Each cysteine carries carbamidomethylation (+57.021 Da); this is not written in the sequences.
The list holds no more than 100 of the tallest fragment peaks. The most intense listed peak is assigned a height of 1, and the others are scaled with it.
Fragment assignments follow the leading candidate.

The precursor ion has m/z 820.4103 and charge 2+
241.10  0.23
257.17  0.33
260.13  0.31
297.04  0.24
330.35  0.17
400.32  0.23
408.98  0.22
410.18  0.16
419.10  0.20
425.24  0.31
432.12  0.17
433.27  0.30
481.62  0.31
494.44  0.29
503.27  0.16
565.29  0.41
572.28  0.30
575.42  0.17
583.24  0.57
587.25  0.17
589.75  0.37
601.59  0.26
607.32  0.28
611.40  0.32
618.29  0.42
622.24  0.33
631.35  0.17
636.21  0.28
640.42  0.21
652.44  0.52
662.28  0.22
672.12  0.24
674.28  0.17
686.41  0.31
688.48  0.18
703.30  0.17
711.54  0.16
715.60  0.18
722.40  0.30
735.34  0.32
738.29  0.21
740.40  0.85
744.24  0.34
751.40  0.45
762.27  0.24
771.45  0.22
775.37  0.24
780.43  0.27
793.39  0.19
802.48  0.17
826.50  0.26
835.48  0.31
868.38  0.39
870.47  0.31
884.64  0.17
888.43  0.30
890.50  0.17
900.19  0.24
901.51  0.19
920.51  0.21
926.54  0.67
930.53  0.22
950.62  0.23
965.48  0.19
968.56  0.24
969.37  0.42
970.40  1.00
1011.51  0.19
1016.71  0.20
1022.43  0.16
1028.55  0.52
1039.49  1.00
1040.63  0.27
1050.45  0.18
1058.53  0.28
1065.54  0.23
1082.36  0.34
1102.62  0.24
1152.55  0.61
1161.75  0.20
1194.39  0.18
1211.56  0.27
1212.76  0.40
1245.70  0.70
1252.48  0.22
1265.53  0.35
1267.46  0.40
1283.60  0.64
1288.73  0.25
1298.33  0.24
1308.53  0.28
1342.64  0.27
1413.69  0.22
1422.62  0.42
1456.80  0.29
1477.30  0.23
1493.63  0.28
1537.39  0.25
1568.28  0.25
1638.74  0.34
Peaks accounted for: 260.13 y2, 607.32 y5, 738.29 y6, 926.54 y8, 1039.49 y9, 1152.55 y10, 1493.63 b14, 1022.43 y9-NH3, 583.24 b6-H2O, 1040.63 y9 isotope
Best match: SASQNLLTSMESMLK (confidence 0.90)
Modified residues: none | Molecular formula: C67H118N18O25S2 | Calculated monoisotopic mass: 1638.7957 Da | Mass error: +6.3 ppm | Share of listed intensity explained: 14% | Bonds covered: 7 of 14 | Protein: Hypothetical_protein_conserved (CGC20_22840, A0A3Q8IKU7) | Position in protein: 49-63 | Residues whose order the peaks leave open: S1-N5, T8-S9, E11-M13

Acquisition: Taxon: Leishmania donovani. Experimental condition: strain: HU3; material: promastigote cells; time: mid-logarithmic growth phase; medium: RPMI with 10% fetal bovine serum and hemin. The proteins had been digested by trypsin. Measured on LTQ Orbitrap Velos. MS2 resolution: low (0.5 m/z tolerance).